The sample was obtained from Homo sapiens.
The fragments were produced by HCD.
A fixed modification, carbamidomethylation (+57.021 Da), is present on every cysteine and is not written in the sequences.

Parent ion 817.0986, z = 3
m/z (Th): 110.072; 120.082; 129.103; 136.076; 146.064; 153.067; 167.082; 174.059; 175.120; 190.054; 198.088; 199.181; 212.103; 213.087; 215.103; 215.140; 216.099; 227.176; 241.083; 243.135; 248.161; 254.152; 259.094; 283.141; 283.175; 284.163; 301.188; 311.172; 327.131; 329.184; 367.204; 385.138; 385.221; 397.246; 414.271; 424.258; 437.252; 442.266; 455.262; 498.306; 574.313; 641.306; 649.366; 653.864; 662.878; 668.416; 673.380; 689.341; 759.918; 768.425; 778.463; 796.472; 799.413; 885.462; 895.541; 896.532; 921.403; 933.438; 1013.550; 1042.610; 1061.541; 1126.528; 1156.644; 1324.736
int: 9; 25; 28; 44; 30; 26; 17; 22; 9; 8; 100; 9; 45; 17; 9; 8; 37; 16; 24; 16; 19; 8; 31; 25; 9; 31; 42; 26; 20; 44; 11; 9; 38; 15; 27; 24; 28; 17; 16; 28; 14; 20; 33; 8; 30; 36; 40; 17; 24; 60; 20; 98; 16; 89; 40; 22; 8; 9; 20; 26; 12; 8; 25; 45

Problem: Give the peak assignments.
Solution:
m/z 198.09: b3-H2O
m/z 796.47: y8
m/z 768.43: y15++
m/z 212.10: internal PN
m/z 1324.74: y13
m/z 329.18: b4
m/z 301.19: a4
m/z 895.54: y9
m/z 385.22: y3
m/z 216.10: b3
m/z 668.42: y6
m/z 259.09: internal EE
m/z 662.88: y13++
m/z 129.10: y1-H2O
m/z 498.31: y4
m/z 414.27: a5
m/z 1042.61: y10
m/z 311.17: b4-H2O
m/z 283.14: internal NPA
m/z 1156.64: y11
m/z 120.08: immonium F
m/z 241.08: internal EE-H2O
m/z 759.92: y15-NH3++
m/z 424.26: b5-H2O
m/z 778.46: y8-H2O
m/z 641.31: internal PNPANF
m/z 327.13: internal DPN
m/z 248.16: y2
m/z 442.27: b5
m/z 213.09: internal DP
m/z 243.14: internal LE
m/z 799.41: b8
m/z 227.18: internal LL
m/z 110.07: immonium H
m/z 199.18: internal LL-CO
m/z 215.10: internal VD
m/z 215.14: internal LE-CO
m/z 653.86: y13-H2O++

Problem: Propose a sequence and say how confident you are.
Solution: GSALLEEVDPNPANFVGAGIIHTK
Reliability: 0.99

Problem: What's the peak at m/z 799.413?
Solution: m/z 799.413 is identified as b8, representing the first 8 residues (GSALLEEV), charge 1+.

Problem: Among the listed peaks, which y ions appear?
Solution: y2, y3, y4, y6, y8, y9, y10, y11, y13 and y15.

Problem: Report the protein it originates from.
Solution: AP-2 complex subunit alpha-2 (AP2A2, O94973), residues 874 to 897.

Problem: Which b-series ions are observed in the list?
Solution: b3, b4, b5 and b8.